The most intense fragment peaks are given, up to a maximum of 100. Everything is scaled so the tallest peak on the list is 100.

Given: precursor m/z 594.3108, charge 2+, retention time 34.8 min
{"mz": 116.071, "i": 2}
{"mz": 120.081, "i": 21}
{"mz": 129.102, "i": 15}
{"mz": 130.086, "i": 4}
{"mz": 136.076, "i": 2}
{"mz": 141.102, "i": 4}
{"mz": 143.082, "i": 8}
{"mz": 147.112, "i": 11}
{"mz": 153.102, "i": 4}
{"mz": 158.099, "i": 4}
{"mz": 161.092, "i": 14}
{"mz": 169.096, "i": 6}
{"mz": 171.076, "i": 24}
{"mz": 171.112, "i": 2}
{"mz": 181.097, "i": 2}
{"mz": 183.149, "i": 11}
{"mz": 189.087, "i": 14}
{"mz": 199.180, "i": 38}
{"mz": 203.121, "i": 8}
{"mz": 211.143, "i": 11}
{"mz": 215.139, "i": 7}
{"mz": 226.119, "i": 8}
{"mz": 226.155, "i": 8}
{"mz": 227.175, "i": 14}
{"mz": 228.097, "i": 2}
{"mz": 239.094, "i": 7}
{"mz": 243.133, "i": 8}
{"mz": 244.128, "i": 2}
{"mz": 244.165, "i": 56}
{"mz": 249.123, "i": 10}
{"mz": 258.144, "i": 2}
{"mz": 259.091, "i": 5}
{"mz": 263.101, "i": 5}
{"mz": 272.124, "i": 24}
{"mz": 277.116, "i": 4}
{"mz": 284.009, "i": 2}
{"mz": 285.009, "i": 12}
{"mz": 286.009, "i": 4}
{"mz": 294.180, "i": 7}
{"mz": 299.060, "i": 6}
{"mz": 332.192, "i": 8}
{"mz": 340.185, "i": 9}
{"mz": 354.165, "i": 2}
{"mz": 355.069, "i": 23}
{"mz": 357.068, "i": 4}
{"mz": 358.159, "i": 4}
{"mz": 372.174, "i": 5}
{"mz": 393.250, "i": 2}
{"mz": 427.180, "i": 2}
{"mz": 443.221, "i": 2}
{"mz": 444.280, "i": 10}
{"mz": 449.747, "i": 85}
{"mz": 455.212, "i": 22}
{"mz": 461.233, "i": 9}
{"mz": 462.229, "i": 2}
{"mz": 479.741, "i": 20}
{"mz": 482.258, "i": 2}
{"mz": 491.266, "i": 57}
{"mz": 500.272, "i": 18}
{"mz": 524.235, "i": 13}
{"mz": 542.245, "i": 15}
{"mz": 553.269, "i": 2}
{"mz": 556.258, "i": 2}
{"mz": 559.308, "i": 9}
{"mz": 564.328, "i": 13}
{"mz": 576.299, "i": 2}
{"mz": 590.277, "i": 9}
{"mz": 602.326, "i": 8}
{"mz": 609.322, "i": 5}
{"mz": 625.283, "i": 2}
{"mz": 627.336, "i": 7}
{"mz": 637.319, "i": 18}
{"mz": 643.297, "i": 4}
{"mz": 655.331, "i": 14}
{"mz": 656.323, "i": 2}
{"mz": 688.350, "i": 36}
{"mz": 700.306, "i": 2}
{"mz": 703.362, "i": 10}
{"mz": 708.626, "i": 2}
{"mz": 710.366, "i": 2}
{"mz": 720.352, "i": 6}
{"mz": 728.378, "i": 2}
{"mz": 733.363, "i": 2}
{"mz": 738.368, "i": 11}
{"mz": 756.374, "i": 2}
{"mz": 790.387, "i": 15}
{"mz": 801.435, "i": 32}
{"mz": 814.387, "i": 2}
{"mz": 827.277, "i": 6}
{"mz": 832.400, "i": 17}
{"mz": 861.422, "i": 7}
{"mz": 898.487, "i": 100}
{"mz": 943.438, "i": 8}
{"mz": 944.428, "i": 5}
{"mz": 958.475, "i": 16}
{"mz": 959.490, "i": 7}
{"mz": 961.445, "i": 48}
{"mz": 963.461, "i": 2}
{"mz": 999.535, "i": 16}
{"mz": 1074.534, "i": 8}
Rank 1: TSTPLEDSIPK
Est. probability: 0.99
Mods: none
Molecular formula: C51H86N12O20
Monoisotopic mass: 1186.6081 Da
Matched intensity: 54%
Protein match: Kinesin-like protein KIF6 (KIF6, Q6ZMV9)
Measured neutral mass: 1186.607 Da
Order taken from the database: T1-S2, S8-I9
Assignments:
898.487	y8
449.747	y8^2
491.266	y9-H2O^2
244.165	y2
688.350	y6
801.435	y7
171.076	b2-H2O
272.124	b3-H2O
455.212	int PLED
500.272	b5
999.535	y9
129.102	y1-H2O
542.245	int PLEDS
655.331	int PLEDSI
189.087	b2
161.092	a2
147.112	y1
183.149	int PL-CO
211.143	int PL
444.280	y4
340.185	int PLE
559.308	y5
243.133	int LE
226.155	y2-H2O
215.139	int LE-CO
130.086	y1-NH3
358.159	int LED
482.258	b5-H2O

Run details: Sample organism: Homo sapiens. The data were collected using HCD fragmentation.